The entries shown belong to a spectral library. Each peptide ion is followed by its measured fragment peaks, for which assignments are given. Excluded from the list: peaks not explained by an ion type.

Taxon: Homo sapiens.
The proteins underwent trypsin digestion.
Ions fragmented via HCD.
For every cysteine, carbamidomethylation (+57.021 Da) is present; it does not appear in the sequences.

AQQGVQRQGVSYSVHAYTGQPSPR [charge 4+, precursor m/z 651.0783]
<pre>
m/z:1113.546, intensity:195, label:y10;
m/z:976.486, intensity:447, label:y9;
m/z:905.450, intensity:495, label:y8;
m/z:801.406, intensity:796, label:y22+++;
m/z:775.375, intensity:151, label:y14++;
m/z:758.719, intensity:456, label:y21+++;
m/z:742.386, intensity:281, label:y7;
m/z:706.690, intensity:106, label:y19+++;
m/z:664.002, intensity:68, label:y18+++;
m/z:647.071, intensity:92, label:precursor-NH3++++ 13C;
m/z:646.817, intensity:84, label:precursor-NH3++++;
m/z:641.340, intensity:210, label:y6;
m/z:584.316, intensity:54, label:y5;
m/z:557.277, intensity:177, label:y10++;
m/z:526.789, intensity:44, label:b10++;
m/z:484.251, intensity:44, label:b5;
m/z:456.257, intensity:660, label:y4;
m/z:328.161, intensity:160, label:b3;
m/z:311.134, intensity:46, label:b3-NH3;
m/z:272.172, intensity:61, label:y2;
m/z:255.145, intensity:44, label:y2-NH3;
m/z:228.633, intensity:51, label:y4++;
m/z:209.104, intensity:48, label:internal-HA;
m/z:200.103, intensity:1000, label:b2;
m/z:186.088, intensity:50, label:internal-QG;
m/z:183.077, intensity:724, label:b2-NH3;
m/z:159.077, intensity:81, label:internal-TG;
m/z:110.072, intensity:173, label:immonium H
</pre>
Reliability: 99%

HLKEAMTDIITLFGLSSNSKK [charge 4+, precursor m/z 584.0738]
<pre>
m/z:1181.663, intensity:53, label:y11;
m/z:1080.618, intensity:58, label:y10;
m/z:1039.529, intensity:87, label:b9;
m/z:967.526, intensity:300, label:y9;
m/z:926.447, intensity:84, label:b8;
m/z:820.456, intensity:577, label:y8;
m/z:763.433, intensity:129, label:y7;
m/z:761.927, intensity:54, label:y14++;
m/z:710.366, intensity:50, label:b6;
m/z:683.879, intensity:55, label:b12++;
m/z:674.870, intensity:71, label:b12-H2O++;
m/z:650.350, intensity:522, label:y6;
m/z:647.876, intensity:83, label:y12++;
m/z:627.336, intensity:210, label:b11++;
m/z:618.330, intensity:302, label:b11-H2O++;
m/z:591.332, intensity:93, label:y11++;
m/z:576.813, intensity:105, label:b10++;
m/z:563.318, intensity:188, label:y5;
m/z:520.269, intensity:288, label:b9++;
m/z:511.264, intensity:48, label:b9-H2O++;
m/z:484.267, intensity:148, label:y9++;
m/z:476.287, intensity:52, label:y4;
m/z:463.726, intensity:224, label:b8++;
m/z:410.732, intensity:63, label:y8++;
m/z:325.678, intensity:59, label:y6++;
m/z:251.152, intensity:81, label:b2;
m/z:229.120, intensity:56, label:internal-DI;
m/z:215.141, intensity:101, label:internal-IT;
m/z:205.098, intensity:49, label:internal-FG;
m/z:201.124, intensity:101, label:internal-LS;
m/z:197.130, intensity:57, label:internal-IT-H2O;
m/z:187.145, intensity:101, label:internal-IT-CO;
m/z:147.114, intensity:63, label:y1;
m/z:129.103, intensity:142, label:y1-H2O;
m/z:120.082, intensity:1000, label:immonium F;
m/z:110.072, intensity:162, label:immonium H;
m/z:104.054, intensity:54, label:immonium M;
m/z:102.056, intensity:50, label:immonium E
</pre>
Reliability: 99%

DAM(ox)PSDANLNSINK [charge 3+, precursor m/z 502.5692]
<pre>
m/z:1075.543, intensity:55, label:y10;
m/z:988.498, intensity:44, label:y9;
m/z:931.387, intensity:41, label:b9;
m/z:873.477, intensity:41, label:y8;
m/z:818.300, intensity:319, label:b8;
m/z:802.443, intensity:145, label:y7;
m/z:801.280, intensity:87, label:b8-NH3;
m/z:785.418, intensity:80, label:y7-NH3;
m/z:754.303, intensity:34, label:b8-CH4SO;
m/z:704.257, intensity:184, label:b7;
m/z:688.400, intensity:326, label:y6;
m/z:686.242, intensity:44, label:b7-H2O;
m/z:671.373, intensity:53, label:y6-NH3;
m/z:660.322, intensity:42, label:y12++;
m/z:651.804, intensity:48, label:y12-NH3++;
m/z:640.257, intensity:43, label:b7-CH4SO;
m/z:633.220, intensity:200, label:b6;
m/z:598.285, intensity:43, label:internal-PSDANL;
m/z:586.800, intensity:442, label:y11++;
m/z:578.288, intensity:284, label:y11-NH3++;
m/z:577.794, intensity:91, label:y11-H2O++;
m/z:575.316, intensity:1000, label:y5;
m/z:558.290, intensity:155, label:y5-NH3;
m/z:557.304, intensity:52, label:y5-H2O;
m/z:518.193, intensity:34, label:b5;
m/z:485.199, intensity:196, label:internal-PSDAN;
m/z:461.272, intensity:535, label:y4;
m/z:401.724, intensity:43, label:y7++;
m/z:374.240, intensity:141, label:y3;
m/z:371.156, intensity:67, label:internal-PSDA;
m/z:344.704, intensity:61, label:y6++;
m/z:334.107, intensity:435, label:b3;
m/z:316.096, intensity:66, label:b3-H2O;
m/z:315.167, intensity:45, label:internal-LNS;
m/z:300.119, intensity:72, label:internal-PSD;
m/z:270.109, intensity:70, label:b3-CH4SO;
m/z:261.156, intensity:346, label:y2;
m/z:244.129, intensity:78, label:y2-NH3;
m/z:228.135, intensity:71, label:internal-NL;
m/z:200.139, intensity:41, label:internal-NL-CO;
m/z:187.072, intensity:154, label:b2;
m/z:186.088, intensity:55, label:internal-AN;
m/z:185.092, intensity:35, label:internal-PS;
m/z:159.077, intensity:154, label:a2;
m/z:147.113, intensity:116, label:y1;
m/z:130.086, intensity:32, label:y1-NH3;
m/z:129.103, intensity:116, label:y1-H2O
</pre>
Reliability: 99%

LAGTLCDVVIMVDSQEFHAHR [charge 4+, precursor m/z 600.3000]
<pre>
m/z:1225.571, intensity:156, label:y10;
m/z:1126.507, intensity:396, label:y9;
m/z:1042.563, intensity:104, label:b10;
m/z:1011.481, intensity:240, label:y8;
m/z:929.480, intensity:377, label:b9;
m/z:924.448, intensity:108, label:y7;
m/z:911.471, intensity:183, label:b9-H2O;
m/z:830.414, intensity:485, label:b8;
m/z:812.401, intensity:263, label:b8-H2O;
m/z:802.413, intensity:177, label:a8;
m/z:796.387, intensity:322, label:y6;
m/z:785.394, intensity:199, label:y13++ 13C;
m/z:784.886, intensity:187, label:y13++;
m/z:735.355, intensity:604, label:y12++;
m/z:731.342, intensity:640, label:b7;
m/z:713.330, intensity:94, label:b7-H2O;
m/z:678.813, intensity:1000, label:y11++;
m/z:667.346, intensity:316, label:y5;
m/z:613.291, intensity:831, label:y10++;
m/z:563.758, intensity:593, label:y9++;
m/z:520.277, intensity:356, label:y4;
m/z:506.244, intensity:487, label:y8++;
m/z:456.282, intensity:130, label:b5;
m/z:389.151, intensity:113, label:internal-LCD;
m/z:383.217, intensity:377, label:y3;
m/z:375.132, intensity:100, label:internal-CDV;
m/z:346.144, intensity:92, label:internal-MVD;
m/z:343.199, intensity:139, label:b4;
m/z:325.190, intensity:113, label:b4-H2O;
m/z:312.180, intensity:266, label:y2;
m/z:276.066, intensity:149, label:internal-CD;
m/z:245.133, intensity:295, label:internal-IM;
m/z:231.117, intensity:128, label:internal-MV;
m/z:217.138, intensity:453, label:internal-IM-CO;
m/z:215.104, intensity:97, label:internal-DV;
m/z:213.161, intensity:233, label:internal-VI;
m/z:203.122, intensity:444, label:internal-MV-CO;
m/z:187.109, intensity:129, label:internal-DV-CO;
m/z:185.166, intensity:391, label:internal-VI-CO;
m/z:185.130, intensity:193, label:b2;
m/z:175.120, intensity:308, label:y1;
m/z:157.134, intensity:198, label:a2;
m/z:133.044, intensity:105, label:immonium C(cam);
m/z:120.082, intensity:112, label:immonium F;
m/z:104.054, intensity:330, label:immonium M
</pre>
Reliability: 99%